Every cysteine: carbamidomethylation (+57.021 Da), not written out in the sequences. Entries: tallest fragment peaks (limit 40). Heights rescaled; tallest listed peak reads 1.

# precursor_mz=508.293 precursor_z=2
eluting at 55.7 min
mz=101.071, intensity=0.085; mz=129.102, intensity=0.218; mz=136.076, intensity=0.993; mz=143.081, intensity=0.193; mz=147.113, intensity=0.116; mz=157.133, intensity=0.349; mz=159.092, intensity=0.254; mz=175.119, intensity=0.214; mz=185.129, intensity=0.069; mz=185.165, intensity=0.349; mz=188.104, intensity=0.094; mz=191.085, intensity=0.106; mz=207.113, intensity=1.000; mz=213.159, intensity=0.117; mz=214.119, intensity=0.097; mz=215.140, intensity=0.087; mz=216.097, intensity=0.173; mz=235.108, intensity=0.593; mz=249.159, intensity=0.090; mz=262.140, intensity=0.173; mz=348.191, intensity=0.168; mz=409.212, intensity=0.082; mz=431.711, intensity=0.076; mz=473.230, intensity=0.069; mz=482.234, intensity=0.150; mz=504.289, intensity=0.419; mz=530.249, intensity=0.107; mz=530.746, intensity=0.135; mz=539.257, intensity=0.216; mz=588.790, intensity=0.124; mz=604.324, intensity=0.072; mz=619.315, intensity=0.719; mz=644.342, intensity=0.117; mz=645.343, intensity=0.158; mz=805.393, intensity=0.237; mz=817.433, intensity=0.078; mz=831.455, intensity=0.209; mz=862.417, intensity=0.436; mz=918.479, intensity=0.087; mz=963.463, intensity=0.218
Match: AINLDTIQK
Posterior probability: 0.90
Mods: none | Calculated monoisotopic mass: 1014.5710 Da | Matched intensity: 12% | Order not shown by the fragments: A1-I2, N3-L4, D5-Q8
Ion assignments:
147.11 y1
604.32 y5
831.46 y7
185.13 b2
129.10 y1-18
157.13 a2
101.07 imm Q

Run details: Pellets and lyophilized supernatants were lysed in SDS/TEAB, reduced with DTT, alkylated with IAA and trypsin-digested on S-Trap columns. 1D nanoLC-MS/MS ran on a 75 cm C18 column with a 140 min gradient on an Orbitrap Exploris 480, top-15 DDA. The protease used was trypsin. MS2 spectra: HCD, acquired on Orbitrap Exploris 480.